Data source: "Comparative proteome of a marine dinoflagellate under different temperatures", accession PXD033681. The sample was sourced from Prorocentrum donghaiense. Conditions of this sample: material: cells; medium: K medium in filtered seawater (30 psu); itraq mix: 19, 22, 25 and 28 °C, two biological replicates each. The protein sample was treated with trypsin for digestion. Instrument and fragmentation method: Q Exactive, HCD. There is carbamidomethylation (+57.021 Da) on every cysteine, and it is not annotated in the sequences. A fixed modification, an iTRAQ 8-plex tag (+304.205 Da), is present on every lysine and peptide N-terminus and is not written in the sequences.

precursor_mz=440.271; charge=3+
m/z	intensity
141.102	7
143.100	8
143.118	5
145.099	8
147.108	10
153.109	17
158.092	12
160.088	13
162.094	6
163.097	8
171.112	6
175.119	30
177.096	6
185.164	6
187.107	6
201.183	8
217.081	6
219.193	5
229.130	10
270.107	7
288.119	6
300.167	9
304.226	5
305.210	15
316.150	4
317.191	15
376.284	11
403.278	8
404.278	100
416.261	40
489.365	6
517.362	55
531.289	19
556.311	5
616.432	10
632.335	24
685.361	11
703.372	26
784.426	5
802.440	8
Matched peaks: [(175.119, "y(1)+ +R"), (317.191, "y(3)+ +AA"), (416.261, "y(4)+ +V"), (531.289, "y(5)+ +D"), (632.335, "y(6)+ +T"), (703.372, "y(7)+ +A"), (802.440, "y(8)+ +V"), (404.278, "b(1)+ +V"), (517.362, "b(2)+ +L"), (616.432, "b(3)+ +V"), (158.092, "y(1)-NH3+"), (229.130, "y(2)-NH3+"), (300.167, "y(3)-NH3+"), (685.361, "y(7)-H2O+"), (784.426, "y(8)-H2O+"), (376.284, "a(1)+"), (489.365, "a(2)+"), (143.118, "int(VA-CO)"), (171.112, "int(VA)"), (217.081, "int(TD)"), (270.107, "int(ATD-H2O)"), (288.119, "int(ATD)"), (316.150, "int(TDV)"), (305.210, "whole tag")]
Peptide call: VLVATDVAAR
Certainty: confident
Theoretical neutral mass: 1317.7923 Da | Share of listed intensity explained: 78% | Bonds covered: 8 of 9 | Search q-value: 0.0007 | Residues whose order the peaks leave open: none